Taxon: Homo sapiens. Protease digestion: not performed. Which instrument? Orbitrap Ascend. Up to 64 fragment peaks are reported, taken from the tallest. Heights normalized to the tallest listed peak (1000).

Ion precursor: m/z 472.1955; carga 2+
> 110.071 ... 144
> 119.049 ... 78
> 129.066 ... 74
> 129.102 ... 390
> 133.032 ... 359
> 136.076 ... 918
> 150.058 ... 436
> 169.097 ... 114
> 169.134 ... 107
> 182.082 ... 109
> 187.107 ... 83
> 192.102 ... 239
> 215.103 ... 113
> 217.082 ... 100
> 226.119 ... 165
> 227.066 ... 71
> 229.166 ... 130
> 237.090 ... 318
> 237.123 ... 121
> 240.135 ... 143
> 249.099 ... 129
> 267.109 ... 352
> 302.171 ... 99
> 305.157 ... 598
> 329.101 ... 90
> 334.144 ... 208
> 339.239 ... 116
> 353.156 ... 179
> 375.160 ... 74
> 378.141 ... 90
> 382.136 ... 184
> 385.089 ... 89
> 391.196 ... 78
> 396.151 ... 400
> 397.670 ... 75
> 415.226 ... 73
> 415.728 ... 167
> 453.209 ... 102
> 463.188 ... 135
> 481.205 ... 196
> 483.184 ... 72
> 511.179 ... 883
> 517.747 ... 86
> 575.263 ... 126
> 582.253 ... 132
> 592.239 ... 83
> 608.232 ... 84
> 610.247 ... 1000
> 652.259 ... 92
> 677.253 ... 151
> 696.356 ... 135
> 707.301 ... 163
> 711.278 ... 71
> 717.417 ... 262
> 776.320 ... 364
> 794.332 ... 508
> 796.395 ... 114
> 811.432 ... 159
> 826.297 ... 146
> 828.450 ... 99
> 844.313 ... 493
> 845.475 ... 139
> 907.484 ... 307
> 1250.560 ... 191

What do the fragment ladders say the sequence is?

Precursor m/z = 472.1955, charge = 2+, neutral mass = 942.376 Da.

Reading from the C-terminal end, the y series starts at water plus a proton (19.018):
y1 150.058: +131.040 = M
y2 237.090: +87.032 = S
y3 334.144: +97.054 = P
y4 463.188: +129.044 = E
y? 844.313: +381.125 = a gap of unknown composition
Whole peptide (MH+) minus the last y ion: 99.07 = V

b fragments, read from the N-terminus, starting with one proton (1.007):
b2 215.103: +214.096 = a gap consistent with D + V
b4 481.205: +266.102 = a gap consistent with E + H
b5 610.247: +129.042 = E
b6 707.301: +97.054 = P
b7 794.332: +87.031 = S
Step from the last b ion to MH+ less water: 131.04 = M

b 215.103 plus y 844.313 differs from the neutral mass plus two protons by 115.02 = D

Putting the steps together: VD{266.102}EPSM. This is not a full sequence.

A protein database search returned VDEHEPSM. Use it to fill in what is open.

EH weighs 266.102, for the gap of 266.102.
Peptide mass: 942.375 Da (calculated).

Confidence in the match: high
Marked peaks:
- imm(H), 110.071
- y1+, 150.058
- a2+, 187.107
- b2+, 215.103
- y2+, 237.090
- y3+, 334.144
- internal EHE-H2O, 378.141
- internal DEH, 382.136
- internal EHE, 396.151
- b7++, 397.670
- a4+, 453.209
- y4+, 463.188
- b4+, 481.205
- internal DEHE, 511.179
- a5+, 582.253
- b5-H2O+, 592.239
- b5+, 610.247
- b6+, 707.301
- y6-H2O+, 711.278
- b7-H2O+, 776.320
- b7+, 794.332
- y7-H2O+, 826.297
- y7+, 844.313